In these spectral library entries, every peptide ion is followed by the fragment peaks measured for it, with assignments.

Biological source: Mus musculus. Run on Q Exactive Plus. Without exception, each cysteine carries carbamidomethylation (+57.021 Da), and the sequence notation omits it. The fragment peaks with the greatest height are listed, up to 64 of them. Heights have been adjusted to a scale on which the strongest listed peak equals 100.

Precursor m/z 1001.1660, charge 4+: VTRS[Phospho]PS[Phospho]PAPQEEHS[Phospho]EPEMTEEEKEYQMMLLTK
* "357.224","8" (b_3)
* "361.244","14" (y_3)
* "426.245","22" (b_4-H3PO4)
* "474.327","10" (y_4)
* "524.221","22" (b_4)
* "592.317","8"
* "605.369","8" (y_5)
* "613.290","5"
* "642.837","9" (y_10(2+))
* "690.295","37" (b_6-H3PO4)
* "707.362","8" (y_11(2+))
* "736.412","10" (y_6)
* "739.822","5" (b_13-H3PO4(2+))
* "760.406","5"
* "789.318","5"
* "837.310","6"
* "838.853","6"
* "855.034","5" (y_20(3+))
* "858.386","18" (b_8-H3PO4)
* "864.467","11" (y_7)
* "887.841","9" (b_15-H3PO4(2+))
* "928.396","5"
* "947.923","7"
* "948.186","6"
* "948.394","6"
* "950.389","6"
* "952.172","16"
* "952.425","49"
* "952.674","30"
* "956.363","24" (b_8)
* "956.660","6"
* "956.937","11"
* "957.174","8"
* "957.408","15"
* "972.171","5"
* "972.414","14"
* "972.664","15"
* "976.670","43" (prec-H3PO4(4+))
* "976.919","100" (prec-H3PO4(4+) M+1)
* "977.169","96" (prec-H3PO4(4+) M+2)
* "981.424","5"
* "981.676","6"
* "983.443","8"
* "992.371","5" (b_24(3+))
* "996.912","10" (prec-NH3(4+))
* "997.162","13" (prec-NH3(4+) M+1)
* "1016.101","12" (y_24(3+))
* "1027.531","26" (y_8)
* "1039.799","8"
* "1065.493","18" (y_17(2+))
* "1072.134","8" (y_26(3+))
* "1128.171","6"
* "1156.575","29" (y_9)
* "1164.504","9"
* "1181.456","5" (b_10)
* "1182.467","6" (b_10 M+1)
* "1213.522","7" (y_19(2+))
* "1284.665","9" (y_10)
* "1310.496","9"
* "1341.592","5" (b_12-H3PO4)
* "1350.573","5"
* "1394.642","5"
* "1413.721","6" (y_11)
* "1565.653","5"
Posterior probability: 95%

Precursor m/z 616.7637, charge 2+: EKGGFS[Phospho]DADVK
* "86.097","11"
* "101.071","4"
* "101.107","3" (Imm-K)
* "102.055","5" (a_1)
* "110.071","4"
* "112.087","3"
* "120.081","5" (Imm-F)
* "129.102","100" (y_1-H2O)
* "130.086","12" (y_1-NH3)
* "136.075","6"
* "147.113","29" (y_1)
* "175.119","17"
* "195.113","3"
* "199.108","4"
* "210.025","5"
* "222.123","7"
* "226.118","3"
* "227.102","6"
* "228.170","3" (y_2-H2O)
* "240.134","42" (b_2-H2O)
* "241.114","2"
* "244.165","12"
* "246.181","34" (y_2)
* "258.145","7" (b_2)
* "294.181","7"
* "304.160","5"
* "338.181","31"
* "355.198","3"
* "361.206","2" (y_3)
* "387.197","4"
* "432.245","6" (y_4)
* "488.294","3"
* "488.716","9"
* "502.774","16"
* "503.256","4" (y_10-H3PO4(2+))
* "547.273","2" (y_5)
* "552.244","2" (y_10(2+))
* "558.769","19"
* "567.774","10" (prec-H3PO4(2+))
* "587.333","3"
* "607.750","5"
* "608.335","3"
* "611.307","4"
* "632.229","4"
* "685.281","2"
* "733.266","4"
* "750.330","5"
* "763.364","3" (y_7-H3PO4)
* "777.388","5"
* "778.459","3"
* "820.384","4" (y_8-H3PO4)
* "828.373","5"
* "846.382","3"
* "847.443","2"
* "871.354","11"
* "877.404","28" (y_9-H3PO4)
* "879.372","3"
* "889.367","7" (b_9-H3PO4)
* "969.328","3" (b_9-H2O)
* "975.381","7" (y_9)
* "976.422","34"
* "990.403","2"
* "1059.523","6"
* "1105.467","4"
Posterior probability: 99%

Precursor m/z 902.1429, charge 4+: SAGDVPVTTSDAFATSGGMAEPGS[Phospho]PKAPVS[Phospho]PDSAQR
* "285.118","9"
* "298.174","13" (int PVT)
* "313.113","26" (b_4-H2O)
* "331.123","84" (b_4)
* "384.187","12"
* "385.169","10"
* "402.196","49" (a_5)
* "412.181","33" (b_5-H2O)
* "430.191","100" (b_5)
* "461.245","45" (y_4)
* "547.226","16" (int PGS[Phospho]PK)
* "601.280","26" (int PVTTSD)
* "617.830","9" (y_12-H3PO4(2+))
* "626.312","15" (b_7)
* "654.307","9"
* "666.816","17" (y_12(2+))
* "672.318","24"
* "673.323","72" (y_6)
* "729.379","31"
* "778.364","74" (y_15-H3PO4(2+))
* "819.383","22"
* "827.352","55" (y_15(2+))
* "828.366","11"
* "829.417","13"
* "833.879","17"
* "869.389","9"
* "878.404","26" (y_17-H3PO4(2+))
* "882.871","9" (y_16-H2O(2+))
* "883.384","10" (y_16-H2O(2+) M+1)
* "890.423","26"
* "923.446","10"
* "927.393","20" (y_17(2+))
* "938.465","38" (y_9-H3PO4)
* "943.923","10" (y_18-H3PO4(2+))
* "951.955","18"
* "972.435","24" (y_19-H3PO4(2+))
* "973.454","22"
* "991.472","15"
* "995.471","16"
* "999.563","9"
* "1000.945","44" (y_20-H3PO4(2+))
* "1009.500","18" (y_10-H3PO4)
* "1021.433","17"
* "1030.468","13" (b_11)
* "1036.442","47" (y_9)
* "1044.462","29" (y_21-H3PO4(2+))
* "1045.993","14"
* "1049.933","26" (y_20(2+))
* "1060.488","14"
* "1083.489","13" (b_12-H2O)
* "1093.449","16" (y_21(2+))
* "1094.985","25" (y_22-H3PO4(2+))
* "1101.501","49" (b_12)
* "1107.476","24" (y_10)
* "1130.498","12" (y_23-H3PO4(2+))
* "1143.970","11" (y_22(2+))
* "1177.551","10"
* "1230.559","9" (b_13-H2O)
* "1234.654","20" (y_12-H3PO4)
* "1248.572","17" (b_13)
* "1319.608","13" (b_14)
* "1332.623","29" (y_12)
* "1555.723","13" (y_15-H3PO4)
* "1653.701","10" (y_15)
Posterior probability: 99%

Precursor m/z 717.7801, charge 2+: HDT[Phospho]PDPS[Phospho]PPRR
* "110.071","31" (Imm-H)
* "112.087","6" (Imm-R-NH3)
* "129.102","17"
* "136.075","4"
* "147.112","5"
* "175.118","22" (y_1)
* "244.165","10"
* "253.092","31" (b_2)
* "292.105","5"
* "318.118","10"
* "336.129","19" (b_3-H3PO4)
* "346.202","9" (y_6-H3PO4(2+))
* "354.140","5"
* "434.106","19" (b_3)
* "452.242","4" (y_8-H3PO4(2+))
* "493.760","12"
* "507.311","6" (y_4-H2O)
* "517.283","4"
* "525.324","33" (y_4)
* "530.198","5"
* "542.750","10" (y_9-H3PO4(2+))
* "548.210","17" (b_5-H3PO4)
* "551.276","4"
* "565.270","5"
* "566.216","13"
* "566.605","5"
* "595.555","5"
* "597.793","5"
* "598.794","5"
* "610.799","9"
* "611.294","12"
* "615.548","4"
* "619.803","100"
* "628.810","15"
* "646.187","38" (b_5)
* "649.381","6"
* "652.310","7"
* "652.650","5"
* "659.782","4"
* "660.281","6"
* "668.791","48" (prec-H3PO4(2+))
* "673.396","5"
* "674.375","4"
* "674.721","4"
* "677.804","4"
* "678.318","5"
* "684.970","5"
* "685.309","5"
* "691.398","54" (y_6-H3PO4)
* "700.360","4"
* "709.419","6"
* "714.284","5"
* "732.295","4"
* "771.366","6" (y_6-H2O)
* "789.375","22" (y_6)
* "812.260","14" (b_7-H3PO4)
* "861.454","4"
* "891.457","7"
* "903.479","13" (y_8-H3PO4)
* "986.508","5"
* "1001.451","4" (y_8)
* "1084.497","5" (y_9-H3PO4)
* "1129.531","5"
* "1227.520","5"
Posterior probability: 99%

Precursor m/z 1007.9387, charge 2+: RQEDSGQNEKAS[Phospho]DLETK
* "248.159","3" (y_2)
* "359.190","1" (y_3-H2O)
* "377.202","2" (y_3)
* "414.208","2" (b_3)
* "490.285","6" (y_4)
* "529.234","9" (b_4)
* "605.311","2" (y_5)
* "674.332","2" (y_6-H3PO4)
* "714.306","1" (b_13-H3PO4(2+))
* "745.371","3" (y_7-H3PO4)
* "770.851","1" (b_14-H3PO4(2+))
* "801.345","2" (b_7)
* "826.358","1"
* "835.368","4" (b_15-H3PO4(2+))
* "873.466","1" (y_8-H3PO4)
* "876.888","1"
* "884.359","2" (b_15(2+))
* "885.894","2" (b_16-H3PO4(2+))
* "894.902","3"
* "909.950","1"
* "915.388","1" (b_8)
* "940.941","1"
* "949.941","12"
* "958.947","100" (prec-H3PO4(2+))
* "967.952","3"
* "998.931","4" (prec-H2O(2+))
* "1044.427","4" (b_9)
* "1172.527","4" (b_10)
* "1243.559","3" (b_11)
* "1312.578","2" (b_12-H3PO4)
* "1388.661","3" (y_13-H3PO4)
* "1427.609","4" (b_13-H3PO4)
* "1486.647","2" (y_13)
* "1525.577","1" (b_13)
* "1669.742","1" (b_15-H3PO4)
Posterior probability: 99%

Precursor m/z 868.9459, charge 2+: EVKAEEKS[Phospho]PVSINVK
* "129.102","100" (y_1-H2O)
* "130.086","8" (y_1-NH3)
* "147.113","14" (y_1)
* "175.118","22"
* "178.053","31"
* "200.139","7"
* "201.123","11" (a_2)
* "210.025","26"
* "225.098","9"
* "227.102","10"
* "239.149","9"
* "240.134","9"
* "246.181","9" (y_2)
* "262.150","13"
* "327.202","7" (int INV)
* "355.196","27"
* "360.225","23" (y_3)
* "410.238","8" (b_4-H2O)
* "428.248","10" (b_4)
* "454.268","20"
* "458.224","8" (int KAEE)
* "473.307","7" (y_4)
* "554.327","8"
* "557.294","9" (b_5)
* "560.341","19" (y_5)
* "612.375","21"
* "613.387","9"
* "653.397","8"
* "655.892","12"
* "668.349","8"
* "686.337","12" (b_6)
* "705.899","11" (y_13-H3PO4(2+))
* "740.477","14"
* "754.894","8" (y_13(2+))
* "756.461","43" (y_7)
* "759.934","7"
* "766.357","7"
* "767.364","7"
* "768.941","98"
* "796.414","9" (b_7-H2O)
* "797.411","17" (b_7-NH3)
* "810.951","41"
* "814.433","13" (b_7)
* "819.420","17"
* "819.829","23"
* "819.961","82" (prec-H3PO4(2+))
* "820.351","7"
* "825.486","15" (y_8-H3PO4)
* "850.450","13"
* "859.937","48" (prec-H2O(2+))
* "865.450","9"
* "883.445","9" (b_8-H3PO4)
* "923.463","8" (y_8)
* "984.554","20"
* "1047.543","7"
* "1051.536","9"
* "1083.615","38"
* "1182.686","26"
* "1211.662","7" (y_11-H3PO4)
* "1282.706","11" (y_12-H3PO4)
* "1310.784","9"
* "1380.689","12" (y_12)
* "1536.852","9"
* "1537.875","13"
Posterior probability: 99%